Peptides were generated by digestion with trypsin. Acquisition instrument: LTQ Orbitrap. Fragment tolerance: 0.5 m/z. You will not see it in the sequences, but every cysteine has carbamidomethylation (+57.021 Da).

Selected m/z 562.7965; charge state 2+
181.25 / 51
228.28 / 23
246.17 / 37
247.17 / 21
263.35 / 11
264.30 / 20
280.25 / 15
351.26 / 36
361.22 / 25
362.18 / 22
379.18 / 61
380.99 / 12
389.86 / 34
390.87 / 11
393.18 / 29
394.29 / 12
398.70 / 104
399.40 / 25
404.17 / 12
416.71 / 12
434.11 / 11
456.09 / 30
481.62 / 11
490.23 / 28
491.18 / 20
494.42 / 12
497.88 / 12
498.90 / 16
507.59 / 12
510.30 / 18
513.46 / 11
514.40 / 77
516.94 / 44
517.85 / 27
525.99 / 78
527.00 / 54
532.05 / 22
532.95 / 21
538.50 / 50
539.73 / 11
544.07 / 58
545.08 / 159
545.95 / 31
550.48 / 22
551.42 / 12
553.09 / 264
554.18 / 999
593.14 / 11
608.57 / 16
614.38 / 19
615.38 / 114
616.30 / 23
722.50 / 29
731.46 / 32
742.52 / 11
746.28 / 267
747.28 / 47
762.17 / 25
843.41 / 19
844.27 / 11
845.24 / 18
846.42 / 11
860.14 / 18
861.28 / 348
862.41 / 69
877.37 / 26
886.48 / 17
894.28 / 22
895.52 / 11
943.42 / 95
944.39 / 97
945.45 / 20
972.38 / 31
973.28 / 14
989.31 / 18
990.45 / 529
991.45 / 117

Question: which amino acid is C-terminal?
Arginine (R).

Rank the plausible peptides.
K(+6)EDMTYAVR(+6)
How sure: secure, 99%

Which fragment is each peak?
parent-H2O++	554.18
y8	990.45
y7	861.28
y6	746.28
y8 13C	991.45
y5	615.38
b8	944.39
y4	514.40
y7 13C	862.41
b3	379.18
y1	181.25
y6 13C	747.28
b2-H2O	246.17
y8-H2O	972.38
b3-H2O	361.22
y5 13C	616.30
b8 13C	945.45
y8-H2O 13C	973.28

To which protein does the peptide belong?
Serine/arginine-rich splicing factor 1 (Srsf1, Q6PDM2), residues 165 to 173.

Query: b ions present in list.
b3 and b8.

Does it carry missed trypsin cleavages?
No, none.